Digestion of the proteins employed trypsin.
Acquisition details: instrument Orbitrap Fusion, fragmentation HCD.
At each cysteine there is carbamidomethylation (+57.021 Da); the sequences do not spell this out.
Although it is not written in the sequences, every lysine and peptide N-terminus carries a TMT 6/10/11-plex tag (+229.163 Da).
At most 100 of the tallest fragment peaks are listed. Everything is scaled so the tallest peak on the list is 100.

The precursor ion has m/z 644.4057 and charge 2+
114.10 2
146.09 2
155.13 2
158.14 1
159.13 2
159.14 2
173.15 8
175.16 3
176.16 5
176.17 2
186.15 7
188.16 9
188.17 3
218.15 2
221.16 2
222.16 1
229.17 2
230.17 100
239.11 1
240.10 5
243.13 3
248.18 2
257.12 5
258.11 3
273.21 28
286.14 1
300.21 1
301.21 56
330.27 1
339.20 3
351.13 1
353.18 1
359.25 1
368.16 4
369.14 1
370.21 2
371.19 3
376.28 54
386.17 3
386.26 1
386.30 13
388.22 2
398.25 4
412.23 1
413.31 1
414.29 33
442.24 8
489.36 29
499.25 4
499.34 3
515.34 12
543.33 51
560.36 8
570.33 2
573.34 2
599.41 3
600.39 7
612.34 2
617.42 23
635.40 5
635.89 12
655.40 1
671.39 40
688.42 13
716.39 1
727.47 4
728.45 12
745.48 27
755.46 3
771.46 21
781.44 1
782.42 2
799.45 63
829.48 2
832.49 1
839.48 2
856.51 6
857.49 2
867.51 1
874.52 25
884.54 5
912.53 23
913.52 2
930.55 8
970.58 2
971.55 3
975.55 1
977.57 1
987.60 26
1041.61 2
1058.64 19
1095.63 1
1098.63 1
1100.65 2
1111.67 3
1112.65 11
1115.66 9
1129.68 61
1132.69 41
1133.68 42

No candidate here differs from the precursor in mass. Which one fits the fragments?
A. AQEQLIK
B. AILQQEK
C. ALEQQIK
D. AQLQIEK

C = ALEQQIK. How many b and y ions match? 6 for A, 6 for B, 12 for C and 4 for D.

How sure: secure
What each peak is: cleaved tag at 230.17, b5 at 799.45, b1 at 301.21, y1 at 376.28, b3 at 543.33, b4 at 671.39, b2 at 414.29, y2 at 489.36, a1 at 273.21, y4 at 745.48, y6 at 987.60, y5 at 874.52, y3 at 617.42, b6 at 912.53, a5 at 771.46, a2 at 386.30, a3 at 515.34, prec-NH3 2+ at 635.89, y4-NH3 at 728.45, y3-NH3 at 600.39, y5-H2O at 856.51, a6 at 884.54, internal QQ at 257.12, prec-H2O 2+ at 635.40, internal EQ-H2O at 240.10, internal EQQ-H2O at 368.16, internal LEQQ at 499.25, y4-H2O at 727.47, internal LE at 243.13, internal LEQ at 371.19, y3-H2O at 599.41, internal EQQ at 386.17, internal EQ at 258.11, y6-NH3 at 970.58, y5-NH3 at 857.49, b5-NH3 at 782.42, internal QQI at 370.21, internal LEQ-H2O at 353.18, y1-NH3 at 359.25, b5-H2O at 781.44